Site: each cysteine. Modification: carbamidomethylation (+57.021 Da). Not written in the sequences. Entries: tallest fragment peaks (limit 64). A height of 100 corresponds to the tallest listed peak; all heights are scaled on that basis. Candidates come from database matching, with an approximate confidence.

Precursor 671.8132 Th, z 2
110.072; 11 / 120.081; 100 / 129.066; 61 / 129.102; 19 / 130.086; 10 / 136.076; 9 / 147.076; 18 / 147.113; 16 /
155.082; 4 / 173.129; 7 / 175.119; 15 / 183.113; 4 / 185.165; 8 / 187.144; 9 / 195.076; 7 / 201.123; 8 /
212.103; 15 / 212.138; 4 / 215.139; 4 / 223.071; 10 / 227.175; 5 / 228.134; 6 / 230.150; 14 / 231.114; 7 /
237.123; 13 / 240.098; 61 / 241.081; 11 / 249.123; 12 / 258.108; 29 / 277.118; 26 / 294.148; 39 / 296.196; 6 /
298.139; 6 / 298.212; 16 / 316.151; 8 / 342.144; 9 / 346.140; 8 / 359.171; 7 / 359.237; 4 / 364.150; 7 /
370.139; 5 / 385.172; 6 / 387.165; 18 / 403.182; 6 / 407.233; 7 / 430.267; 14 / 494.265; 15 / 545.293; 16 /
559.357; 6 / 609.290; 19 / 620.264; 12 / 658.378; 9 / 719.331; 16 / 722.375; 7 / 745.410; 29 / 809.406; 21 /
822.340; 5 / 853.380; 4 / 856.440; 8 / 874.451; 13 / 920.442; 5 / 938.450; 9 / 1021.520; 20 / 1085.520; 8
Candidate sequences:
1. EQFESLDSIM(+15.99)K (confidence 0.99)
Monoisotopic mass: 1341.6122 Da
Mass error: -0.3 ppm
Matched intensity: 65%
Bond coverage: 9 of 10
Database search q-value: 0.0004
Precursor neutral mass: 1341.612 Da
Assigned peaks:
ion	m/z
immonium F	120.081
b2-H2O	240.098
y2	294.148
b2	258.108
y7-CH4SO	745.410
y2-NH3	277.118
y7	809.406
y9-CH4SO	1021.520
y1-H2O	129.102
y5	609.290
b3-H2O	387.165
y5-CH4SO	545.293
y1	147.113
y4	494.265
y4-CH4SO	430.267
y2-CH4SO	230.150
y8-CH4SO	874.451
b2-NH3	241.081
y1-NH3	130.086
y6-CH4SO	658.378
y8	938.450
int SL	201.123
y9	1085.520
int FES-H2O	346.140
int SLD	316.151
int SL-CO	173.129
y6	722.375
int FES	364.150
y3	407.233
int SLD-H2O	298.139
int SLDS	403.182
y8-H2O	920.442
int SL-H2O	183.113

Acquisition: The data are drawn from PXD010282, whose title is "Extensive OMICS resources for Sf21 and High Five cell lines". The study's record names Spodoptera frugiperda and Trichoplusia ni. Sample details: strain: Sf21; material: cells; extract: tryptic peptides, high pH reversed-phase prefractionated; method: MaxQuant Andromeda peak list, HCD FTMS. The protease used was trypsin. The software merged each recognised isotope cluster into one peak at charge 1.